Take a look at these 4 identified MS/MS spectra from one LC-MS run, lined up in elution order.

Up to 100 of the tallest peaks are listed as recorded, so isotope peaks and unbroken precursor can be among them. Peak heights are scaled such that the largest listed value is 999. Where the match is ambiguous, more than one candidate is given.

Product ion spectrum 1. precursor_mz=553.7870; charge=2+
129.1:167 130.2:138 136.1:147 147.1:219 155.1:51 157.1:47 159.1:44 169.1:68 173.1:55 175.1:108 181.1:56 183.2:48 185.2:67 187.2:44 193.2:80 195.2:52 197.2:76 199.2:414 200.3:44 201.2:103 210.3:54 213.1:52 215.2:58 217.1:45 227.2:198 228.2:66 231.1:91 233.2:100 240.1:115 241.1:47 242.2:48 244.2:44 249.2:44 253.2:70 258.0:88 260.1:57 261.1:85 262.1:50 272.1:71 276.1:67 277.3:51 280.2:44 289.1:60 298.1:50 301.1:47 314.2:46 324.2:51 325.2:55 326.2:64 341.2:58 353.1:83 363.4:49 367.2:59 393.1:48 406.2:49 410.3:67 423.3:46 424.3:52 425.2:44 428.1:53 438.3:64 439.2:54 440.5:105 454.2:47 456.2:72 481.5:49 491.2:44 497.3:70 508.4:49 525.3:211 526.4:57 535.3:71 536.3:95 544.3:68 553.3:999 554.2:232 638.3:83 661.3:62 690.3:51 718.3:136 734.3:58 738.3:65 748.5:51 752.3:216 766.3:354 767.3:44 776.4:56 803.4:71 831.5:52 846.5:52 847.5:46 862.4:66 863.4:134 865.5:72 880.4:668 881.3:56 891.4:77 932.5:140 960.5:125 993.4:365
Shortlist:
#1 ILNPEEIEK, carrying a sodium ion in place of a proton (+21.982 Da) at an undetermined site (probable, 90%)
Identified fragments:
147.1	y1
276.1	y2
766.3	y6
880.4	y7
993.4	y8
497.3	y8(2+)
227.2	b2
341.2	b3
438.3	b4
718.3	b6
831.5	b7
960.5	b8
129.1	y1-18
862.4	y7-18
324.2	b3-17
199.2	a2
690.3	a6
803.4	a7
932.5	a8
767.3	y6 M+1
881.3	y7 M+1

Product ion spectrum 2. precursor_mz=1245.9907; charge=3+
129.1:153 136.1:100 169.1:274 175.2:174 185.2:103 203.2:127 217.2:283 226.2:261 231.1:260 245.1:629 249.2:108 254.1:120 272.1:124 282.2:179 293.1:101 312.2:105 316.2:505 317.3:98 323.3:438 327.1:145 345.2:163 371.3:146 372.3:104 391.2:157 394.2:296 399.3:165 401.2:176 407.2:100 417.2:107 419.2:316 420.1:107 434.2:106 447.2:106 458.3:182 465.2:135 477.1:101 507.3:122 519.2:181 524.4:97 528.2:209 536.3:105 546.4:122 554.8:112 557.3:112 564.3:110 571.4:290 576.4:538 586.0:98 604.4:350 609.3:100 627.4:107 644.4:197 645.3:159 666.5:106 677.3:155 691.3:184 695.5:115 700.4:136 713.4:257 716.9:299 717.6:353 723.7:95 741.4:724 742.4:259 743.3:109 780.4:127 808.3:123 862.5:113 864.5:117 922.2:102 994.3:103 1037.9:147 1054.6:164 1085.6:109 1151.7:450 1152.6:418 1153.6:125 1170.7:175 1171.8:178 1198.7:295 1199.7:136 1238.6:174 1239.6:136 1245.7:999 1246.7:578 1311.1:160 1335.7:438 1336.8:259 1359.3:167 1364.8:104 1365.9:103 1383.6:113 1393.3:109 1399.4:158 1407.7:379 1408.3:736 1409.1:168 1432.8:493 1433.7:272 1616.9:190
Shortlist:
#1 LMAVTEYIPPKPAIHPSC[Carbamidomethyl]LPSPPSPPQEEIGLIR via the M+1 peak (confident, 99%)
Modified residues: carbamidomethylation on C18
Monoisotopic mass: 3733.9576 Da
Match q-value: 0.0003
Identified fragments:
175.2	y1
401.2	y3
458.3	y4
571.4	y5
700.4	y6
1054.6	y9
1151.7	y10
576.4	y10(2+)
1238.6	y11
1335.7	y12
1432.8	y13
716.9	y13(2+)
1616.9	y15
1037.9	y19(2+)
1359.3	y25(2+)
1407.7	y26(2+)
245.1	b2
316.2	b3
323.3	b6(2+)
627.4	b6-18
217.2	a2
780.4	a7
136.1	imm(Y)
1239.6	y11 M+1
1336.8	y12 M+1
1433.7	y13 M+1

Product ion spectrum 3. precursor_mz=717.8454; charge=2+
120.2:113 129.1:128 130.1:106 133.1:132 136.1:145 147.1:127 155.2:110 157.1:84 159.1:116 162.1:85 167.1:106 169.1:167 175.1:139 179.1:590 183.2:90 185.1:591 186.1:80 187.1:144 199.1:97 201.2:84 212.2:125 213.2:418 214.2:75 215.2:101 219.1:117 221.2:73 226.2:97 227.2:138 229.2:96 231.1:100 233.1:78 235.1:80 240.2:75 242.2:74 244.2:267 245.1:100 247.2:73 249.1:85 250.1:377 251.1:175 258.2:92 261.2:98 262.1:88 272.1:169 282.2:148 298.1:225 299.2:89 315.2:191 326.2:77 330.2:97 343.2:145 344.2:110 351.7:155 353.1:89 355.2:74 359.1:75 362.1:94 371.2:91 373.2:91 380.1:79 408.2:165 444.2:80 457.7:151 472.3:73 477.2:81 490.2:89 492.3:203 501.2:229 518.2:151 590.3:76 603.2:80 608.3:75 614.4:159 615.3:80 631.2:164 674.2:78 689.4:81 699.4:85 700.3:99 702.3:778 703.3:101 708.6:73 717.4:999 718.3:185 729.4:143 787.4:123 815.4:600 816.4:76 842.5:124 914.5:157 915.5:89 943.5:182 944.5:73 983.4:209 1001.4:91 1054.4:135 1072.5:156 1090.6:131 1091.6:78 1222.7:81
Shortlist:
#1 HC[Carbamidomethyl]GYLALVSALAC[Carbamidomethyl] (confident, 99%)
Modified residues: carbamidomethylation on C2 and carbamidomethylation on C13
Monoisotopic mass: 1433.6795 Da
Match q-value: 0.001
Identified fragments:
179.1	y1
250.1	y2
298.1	b2
355.2	b3
518.2	b4
631.2	b5
702.3	b6
815.4	b7
914.5	b8
1001.4	b9
1072.5	b10
490.2	a4
136.1	imm(Y)
703.3	b6 M+1
816.4	b7 M+1
915.5	b8 M+1

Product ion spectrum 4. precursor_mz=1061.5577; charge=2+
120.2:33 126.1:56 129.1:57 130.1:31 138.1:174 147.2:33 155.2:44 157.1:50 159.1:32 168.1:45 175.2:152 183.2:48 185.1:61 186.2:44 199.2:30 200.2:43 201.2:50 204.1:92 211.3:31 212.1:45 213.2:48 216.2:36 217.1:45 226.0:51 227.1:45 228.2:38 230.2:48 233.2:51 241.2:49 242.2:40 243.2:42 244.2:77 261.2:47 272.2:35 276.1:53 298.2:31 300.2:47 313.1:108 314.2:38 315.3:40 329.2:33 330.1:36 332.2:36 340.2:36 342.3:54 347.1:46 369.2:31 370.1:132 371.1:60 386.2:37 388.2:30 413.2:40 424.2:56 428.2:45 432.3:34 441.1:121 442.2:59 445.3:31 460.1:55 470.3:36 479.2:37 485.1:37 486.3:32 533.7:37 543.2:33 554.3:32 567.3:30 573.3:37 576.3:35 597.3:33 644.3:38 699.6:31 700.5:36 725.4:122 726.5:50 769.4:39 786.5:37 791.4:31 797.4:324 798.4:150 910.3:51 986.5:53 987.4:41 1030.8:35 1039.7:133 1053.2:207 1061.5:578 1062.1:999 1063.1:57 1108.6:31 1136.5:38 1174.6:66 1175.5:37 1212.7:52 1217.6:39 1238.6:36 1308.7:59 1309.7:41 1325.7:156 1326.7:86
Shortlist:
#1 IAQFLSDIPETVPLSTVNR, carrying a sodium ion in place of a proton (+21.982 Da) at an undetermined site (probable, 90%)
Identified fragments:
175.2	y1
388.2	y3
576.3	y5
786.5	y7
986.5	y9
1212.7	y11
1325.7	y12
185.1	b2
313.1	b3
573.3	b5
797.4	b7
910.3	b8
1136.5	b10
370.1	y3-18
432.3	a4
120.2	imm(F)
798.4	b7 M+1
987.4	y9 M+1
1326.7	y12 M+1

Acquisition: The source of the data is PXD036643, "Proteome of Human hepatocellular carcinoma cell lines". Derived from Homo sapiens. Sample conditions: run type: fraction series; strain: HCCLM3; material: cultured cells; health: hepatocellular carcinoma; medium: DMEM with 10% fetal bovine serum; extract: whole-cell lysate tryptic peptides, high-pH reversed-phase fractionated; fraction: 1. The peptides result from digestion with trypsin. Fragmentation: HCD; instrument: Q Exactive HF. The fragment scans are low resolution (about ±0.5 m/z).